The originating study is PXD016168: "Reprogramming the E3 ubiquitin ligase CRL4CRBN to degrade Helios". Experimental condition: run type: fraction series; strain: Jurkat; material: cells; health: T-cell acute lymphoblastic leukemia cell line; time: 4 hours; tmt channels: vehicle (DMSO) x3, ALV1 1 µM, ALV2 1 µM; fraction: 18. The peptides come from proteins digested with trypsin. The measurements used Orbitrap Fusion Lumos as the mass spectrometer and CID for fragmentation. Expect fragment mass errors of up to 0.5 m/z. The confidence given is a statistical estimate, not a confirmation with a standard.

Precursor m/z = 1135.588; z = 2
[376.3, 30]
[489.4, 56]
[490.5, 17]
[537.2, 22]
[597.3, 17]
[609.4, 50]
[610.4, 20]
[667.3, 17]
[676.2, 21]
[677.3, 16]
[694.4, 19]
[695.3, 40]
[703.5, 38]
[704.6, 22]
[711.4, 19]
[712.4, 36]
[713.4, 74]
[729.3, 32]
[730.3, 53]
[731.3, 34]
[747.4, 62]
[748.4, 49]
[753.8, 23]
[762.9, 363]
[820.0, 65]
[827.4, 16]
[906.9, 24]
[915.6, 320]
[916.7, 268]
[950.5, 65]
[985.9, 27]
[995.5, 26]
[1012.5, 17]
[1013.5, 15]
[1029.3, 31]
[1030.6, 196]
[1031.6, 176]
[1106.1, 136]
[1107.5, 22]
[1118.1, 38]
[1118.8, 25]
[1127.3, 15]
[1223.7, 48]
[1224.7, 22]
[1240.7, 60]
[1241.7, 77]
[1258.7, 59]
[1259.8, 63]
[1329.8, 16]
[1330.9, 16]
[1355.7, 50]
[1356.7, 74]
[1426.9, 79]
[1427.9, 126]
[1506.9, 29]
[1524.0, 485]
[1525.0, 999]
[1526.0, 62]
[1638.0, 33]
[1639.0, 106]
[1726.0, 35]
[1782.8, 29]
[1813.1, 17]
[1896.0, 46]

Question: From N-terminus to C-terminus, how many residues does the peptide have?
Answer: It contains 20 residues.

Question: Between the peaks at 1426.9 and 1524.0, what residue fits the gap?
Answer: Here the gap is 97.1, a match for proline (P) with its residue mass of 97.1.

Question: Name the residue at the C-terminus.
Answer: Lysine [K].

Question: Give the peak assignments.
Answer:
m/z 1524.0: y12
m/z 762.9: y12^2+
m/z 915.6: y6
m/z 1030.6: y7
m/z 1426.9: y11
m/z 1241.7: y9-NH3
m/z 747.4: b8
m/z 1258.7: y9
m/z 489.4: y2
m/z 730.3: b8-NH3
m/z 1355.7: b14
m/z 1223.7: b13-NH3
m/z 703.5: y4
m/z 1638.0: y13
m/z 729.3: b8-H2O
m/z 1029.3: y18^2+
m/z 376.3: y1
m/z 1506.9: y12-NH3
m/z 995.5: b11-NH3
m/z 1224.7: b13-NH3 isotope
m/z 704.6: y4 isotope
m/z 490.5: y2 isotope
m/z 1012.5: b11
m/z 1330.9: y10 isotope
m/z 1329.8: y10
m/z 827.4: b9-NH3

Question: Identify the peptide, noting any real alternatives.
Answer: VNSASSSNPPAEVDPDTILK[TMT6plex], probability 99%

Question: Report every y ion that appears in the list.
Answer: y1, y2, y4, y6, y7, y9, y10, y11, y12, y13 and y18.

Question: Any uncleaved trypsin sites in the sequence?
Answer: None were missed.

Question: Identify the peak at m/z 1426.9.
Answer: The peak at m/z 1426.9 is the ion y11, which here means the last 11 residues (PAEVDPDTILK), charge 1+.